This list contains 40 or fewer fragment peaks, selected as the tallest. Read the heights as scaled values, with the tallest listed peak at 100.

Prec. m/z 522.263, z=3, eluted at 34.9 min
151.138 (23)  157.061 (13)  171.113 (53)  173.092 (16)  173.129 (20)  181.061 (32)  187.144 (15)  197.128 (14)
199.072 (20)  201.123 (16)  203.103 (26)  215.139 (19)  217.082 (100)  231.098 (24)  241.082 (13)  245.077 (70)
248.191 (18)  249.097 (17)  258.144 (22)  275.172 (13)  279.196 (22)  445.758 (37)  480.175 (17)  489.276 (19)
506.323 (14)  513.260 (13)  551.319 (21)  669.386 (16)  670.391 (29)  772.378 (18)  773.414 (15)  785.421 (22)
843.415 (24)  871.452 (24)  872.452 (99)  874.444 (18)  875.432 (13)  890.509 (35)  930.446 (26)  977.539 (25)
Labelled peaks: a(2) = 217.082, b(2) = 245.077, y(2)-NH3 = 258.144, y(2) = 275.172, y(6)++ = 445.758, y(7)++ = 489.276, y(4) = 551.319, y(6) = 890.509, y(7) = 977.539
First choice: DELTESPK(gg)YIQK
Confidence: 90%
Elemental formula: C68H109N17O25; Theoretical neutral mass: 1563.7781 Da; Intensity explained: 33%; Bonds covered: 5 of 11; Protein match: SERPINE1 mRNA-binding protein 1 (SERBP1, Q8NC51); Location: 229-240; Species: Homo sapiens; Order not fixed by the main ion series: D1-E2, L3-E5, P7-K8, Y9-I10, Q11-K12

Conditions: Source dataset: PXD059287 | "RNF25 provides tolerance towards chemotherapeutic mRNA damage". Sample species: Homo sapiens. Sample conditions: strain: HAP1; material: cells; dose: 5 µM; time: 4 hours; extract: diGly (ubiquitin remnant) peptide enrichment. The digestion used trypsin. Fragment spectra were generated by HCD and measured on Q Exactive Plus.